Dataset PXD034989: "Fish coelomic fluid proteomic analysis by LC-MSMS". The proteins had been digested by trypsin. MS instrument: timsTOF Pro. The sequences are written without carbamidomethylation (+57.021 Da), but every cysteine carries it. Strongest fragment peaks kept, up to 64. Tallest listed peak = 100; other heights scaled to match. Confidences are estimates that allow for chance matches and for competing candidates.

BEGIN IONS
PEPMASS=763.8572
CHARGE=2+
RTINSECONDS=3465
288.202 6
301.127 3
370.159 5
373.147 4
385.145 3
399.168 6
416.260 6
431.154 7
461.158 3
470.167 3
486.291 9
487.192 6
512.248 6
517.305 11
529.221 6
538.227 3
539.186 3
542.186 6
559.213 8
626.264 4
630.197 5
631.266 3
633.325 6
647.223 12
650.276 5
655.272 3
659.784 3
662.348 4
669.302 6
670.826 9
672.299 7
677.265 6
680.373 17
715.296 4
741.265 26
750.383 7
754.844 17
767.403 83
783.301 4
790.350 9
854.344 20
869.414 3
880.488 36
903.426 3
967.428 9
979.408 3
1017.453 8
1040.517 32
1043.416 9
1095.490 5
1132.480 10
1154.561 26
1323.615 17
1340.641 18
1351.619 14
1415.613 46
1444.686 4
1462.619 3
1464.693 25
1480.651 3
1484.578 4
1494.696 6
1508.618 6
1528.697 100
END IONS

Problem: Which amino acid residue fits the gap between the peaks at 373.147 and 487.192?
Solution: The residue matching the gap of 114.045 is asparagine (N), residue mass 114.043.

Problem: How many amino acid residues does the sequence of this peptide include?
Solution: 12 residues in total.

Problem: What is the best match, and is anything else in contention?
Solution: GEWNCISYTQLR (99%)

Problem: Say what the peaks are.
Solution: 288.20 is y_2, 416.26 is y_3, 517.31 is y_4, 680.37 is y_5, 767.40 is y_6, 880.49 is y_7, 1040.52 is y_8, 1154.56 is y_9, 1340.64 is y_10, 670.83 is y_10^2, 373.15 is b_3, 487.19 is b_4, 647.22 is b_5, 750.38 is y_6-NH3, 512.25 is y_8-NH3^2, 1323.62 is y_10-NH3, 470.17 is b_4-NH3, 630.20 is b_5-NH3, 754.84 is parent-H2O^2, 301.13 is int(WN), 461.16 is int(WNC)
Probable second peptide in the scan: LPWDGPDDM(+15.99)PLEK [z=2] - 486.29 is y_4, 633.33 is y_5, 1017.45 is y_9, 1043.42 is b_9, 1132.48 is y_10, 1415.61 is y_12